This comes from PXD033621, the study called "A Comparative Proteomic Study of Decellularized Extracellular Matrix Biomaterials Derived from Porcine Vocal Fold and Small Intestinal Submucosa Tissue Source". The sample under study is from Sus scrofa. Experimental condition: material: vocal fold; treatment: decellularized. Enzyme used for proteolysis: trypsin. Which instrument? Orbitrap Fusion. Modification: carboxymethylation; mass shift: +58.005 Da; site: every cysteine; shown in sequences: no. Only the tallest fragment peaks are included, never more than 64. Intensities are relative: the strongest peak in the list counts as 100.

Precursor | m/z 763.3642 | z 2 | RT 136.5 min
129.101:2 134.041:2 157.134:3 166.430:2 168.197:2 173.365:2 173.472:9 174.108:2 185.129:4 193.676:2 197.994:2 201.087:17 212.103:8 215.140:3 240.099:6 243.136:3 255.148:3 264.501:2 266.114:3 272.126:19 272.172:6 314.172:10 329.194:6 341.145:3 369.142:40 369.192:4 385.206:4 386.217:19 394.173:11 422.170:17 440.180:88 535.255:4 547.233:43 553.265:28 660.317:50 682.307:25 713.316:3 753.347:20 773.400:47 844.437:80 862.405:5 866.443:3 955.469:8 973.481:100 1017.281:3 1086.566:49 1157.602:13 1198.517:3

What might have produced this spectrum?
1) (-17.03)-QGAEALEALLCGGPR (confidence 0.90)

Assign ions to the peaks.
y2 (272.17), y3 (329.19), y4 (386.22), y5 (547.23), y6 (660.32), y7 (773.40), y8 (844.44), y9 (973.48), y10 (1086.57), y11 (1157.60), b3 (240.10), b4 (369.14), b5 (440.18), b6 (553.27), b7 (682.31), b8 (753.35), y2-NH3 (255.15), y4-NH3 (369.19), y9-H2O (955.47), b5-H2O (422.17), b6-H2O (535.26), a3 (212.10), a4 (341.15), int AL-CO (157.13), int AL (185.13), int AE (201.09), int LE-CO (215.14), int LE (243.14), int AEA (272.13), int EAL (314.17)

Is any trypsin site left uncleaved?
The peptide contains none.